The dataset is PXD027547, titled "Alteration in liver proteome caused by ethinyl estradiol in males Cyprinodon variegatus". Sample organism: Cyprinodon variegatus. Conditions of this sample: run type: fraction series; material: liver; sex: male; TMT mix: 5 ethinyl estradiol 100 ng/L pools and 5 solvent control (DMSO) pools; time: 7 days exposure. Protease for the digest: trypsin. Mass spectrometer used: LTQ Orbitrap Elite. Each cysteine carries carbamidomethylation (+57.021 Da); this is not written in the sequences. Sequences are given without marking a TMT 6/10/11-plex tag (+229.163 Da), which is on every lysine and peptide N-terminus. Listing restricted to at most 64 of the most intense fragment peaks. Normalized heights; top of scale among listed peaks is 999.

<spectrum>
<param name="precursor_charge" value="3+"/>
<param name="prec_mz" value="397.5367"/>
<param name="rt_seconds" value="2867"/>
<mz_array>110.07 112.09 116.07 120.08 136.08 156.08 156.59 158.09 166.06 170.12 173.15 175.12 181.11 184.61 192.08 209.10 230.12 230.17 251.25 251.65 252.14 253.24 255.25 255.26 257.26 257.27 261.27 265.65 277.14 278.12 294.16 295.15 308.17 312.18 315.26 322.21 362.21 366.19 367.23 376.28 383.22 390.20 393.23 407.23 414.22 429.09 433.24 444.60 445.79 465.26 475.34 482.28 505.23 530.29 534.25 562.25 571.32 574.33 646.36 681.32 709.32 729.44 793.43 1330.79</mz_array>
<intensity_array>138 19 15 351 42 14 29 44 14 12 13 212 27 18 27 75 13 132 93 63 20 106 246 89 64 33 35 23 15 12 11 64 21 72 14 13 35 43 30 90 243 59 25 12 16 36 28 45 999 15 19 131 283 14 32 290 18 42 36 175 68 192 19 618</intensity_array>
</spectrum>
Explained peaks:
* 175.12 = y1
* 312.18 = y2
* 156.59 = y2^2
* 383.22 = y3
* 482.28 = y4
* 390.20 = b1
* 505.23 = b2
* 562.25 = b3
* 709.32 = b4
* 158.09 = y1-NH3
* 295.15 = y2-NH3
* 366.19 = y3-NH3
* 465.26 = y4-NH3
* 362.21 = a1
* 534.25 = a3
* 681.32 = a4
* 308.17 = int(VAH)
* 110.07 = imm H
* 112.09 = imm R-NH3
* 120.08 = imm F
* 230.17 = tag ion
Likeliest peptide: CDGFVAHR [0.99]
Monoisotopic mass: 1189.5865 Da
Bonds covered: 7 of 7
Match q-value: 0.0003
Protein match: Vitellogenin domain-containing protein (A0A3Q2C9I7)